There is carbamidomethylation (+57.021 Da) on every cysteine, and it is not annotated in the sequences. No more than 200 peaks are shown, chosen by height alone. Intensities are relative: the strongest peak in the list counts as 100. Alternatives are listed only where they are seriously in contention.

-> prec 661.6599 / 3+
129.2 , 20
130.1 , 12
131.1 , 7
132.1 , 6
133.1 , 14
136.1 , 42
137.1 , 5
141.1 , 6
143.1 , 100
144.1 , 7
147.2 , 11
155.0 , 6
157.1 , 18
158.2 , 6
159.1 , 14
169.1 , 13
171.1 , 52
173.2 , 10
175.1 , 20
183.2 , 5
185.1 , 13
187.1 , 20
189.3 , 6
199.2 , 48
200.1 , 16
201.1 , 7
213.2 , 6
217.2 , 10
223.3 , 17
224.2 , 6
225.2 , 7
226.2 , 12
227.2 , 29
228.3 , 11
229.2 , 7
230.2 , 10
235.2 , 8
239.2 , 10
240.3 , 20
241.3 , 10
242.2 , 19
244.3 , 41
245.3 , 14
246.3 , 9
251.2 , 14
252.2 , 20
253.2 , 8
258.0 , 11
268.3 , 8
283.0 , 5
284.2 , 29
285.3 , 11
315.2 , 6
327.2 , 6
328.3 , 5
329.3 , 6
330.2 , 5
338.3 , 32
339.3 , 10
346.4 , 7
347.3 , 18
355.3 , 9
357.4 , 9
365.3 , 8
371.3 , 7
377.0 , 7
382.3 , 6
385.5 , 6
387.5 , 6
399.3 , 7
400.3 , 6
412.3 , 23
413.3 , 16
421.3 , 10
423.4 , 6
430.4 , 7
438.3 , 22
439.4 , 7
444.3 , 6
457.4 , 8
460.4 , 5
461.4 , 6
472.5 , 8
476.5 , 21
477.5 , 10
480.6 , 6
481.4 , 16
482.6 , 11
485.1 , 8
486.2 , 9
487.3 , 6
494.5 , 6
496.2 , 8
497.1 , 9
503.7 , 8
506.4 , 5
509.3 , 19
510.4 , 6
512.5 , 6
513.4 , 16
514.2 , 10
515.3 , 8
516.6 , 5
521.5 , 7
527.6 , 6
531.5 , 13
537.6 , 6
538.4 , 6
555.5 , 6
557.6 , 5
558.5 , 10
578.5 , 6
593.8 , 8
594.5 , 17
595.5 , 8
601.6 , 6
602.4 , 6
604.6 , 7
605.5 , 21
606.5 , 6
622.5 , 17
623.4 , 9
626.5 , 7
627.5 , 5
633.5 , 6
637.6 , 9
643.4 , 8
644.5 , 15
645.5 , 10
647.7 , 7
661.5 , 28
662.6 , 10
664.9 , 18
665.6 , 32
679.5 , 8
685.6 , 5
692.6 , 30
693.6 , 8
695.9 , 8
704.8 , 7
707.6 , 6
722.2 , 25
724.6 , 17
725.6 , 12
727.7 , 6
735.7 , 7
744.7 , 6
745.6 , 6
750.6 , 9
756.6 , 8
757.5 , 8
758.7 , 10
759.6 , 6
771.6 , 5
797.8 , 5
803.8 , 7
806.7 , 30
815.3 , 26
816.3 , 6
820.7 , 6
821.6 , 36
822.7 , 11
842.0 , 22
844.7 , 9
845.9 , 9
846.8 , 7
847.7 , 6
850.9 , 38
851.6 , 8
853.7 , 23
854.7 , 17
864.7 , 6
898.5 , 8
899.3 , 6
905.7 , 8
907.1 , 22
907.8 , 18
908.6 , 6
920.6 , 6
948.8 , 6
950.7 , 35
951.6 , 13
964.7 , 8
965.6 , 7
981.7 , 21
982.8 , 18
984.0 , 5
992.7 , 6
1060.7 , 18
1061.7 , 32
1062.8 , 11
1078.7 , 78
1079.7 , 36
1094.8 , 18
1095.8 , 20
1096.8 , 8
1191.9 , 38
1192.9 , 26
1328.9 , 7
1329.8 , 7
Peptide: GLLAWNHIQEESEETAR
P(correct): 99%
Modifications: none; Precursor mass error: +4.3 ppm; Backbone bonds with an ion: 12 of 16; Observed mass: 1981.958 Da; Order taken from the database: G1-L2, E14-R17
Fragment assignments: 171.1 [b2] | 476.5 [y4] | 605.5 [y5] | 606.5 [y5 M+1] | 692.6 [y6] | 693.6 [y6 M+1] | 722.2 [y12(2+)] | 815.3 [y13(2+)] | 821.6 [y7] | 822.7 [y7 M+1] | 850.9 [y14(2+)] | 905.7 [b8] | 907.1 [y15(2+)] | 950.7 [y8] | 951.6 [y8 M+1] | 1078.7 [y9] | 1079.7 [y9 M+1] | 1191.9 [y10] | 1192.9 [y10 M+1] | 1328.9 [y11] | 1329.8 [y11 M+1]

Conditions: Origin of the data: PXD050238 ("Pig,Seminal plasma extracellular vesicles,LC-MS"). The sample originates from Sus scrofa domesticus. Proteomics of seminal plasma extracellular vesicles from boars with extremely high or low sperm motility, to find protein biomarkers related to sperm motility. Twelve boars were studied, six per motility group. Recorded for this sample: strain: Yorkshire; material: seminal plasma extracellular vesicles; extract: ultracentrifugation-isolated vesicles, urea lysis, FASP trypsin digest. Digestion of the proteins employed trypsin. How were the spectra acquired? On Orbitrap Fusion, using HCD. Expect fragment mass errors of up to 0.5 m/z.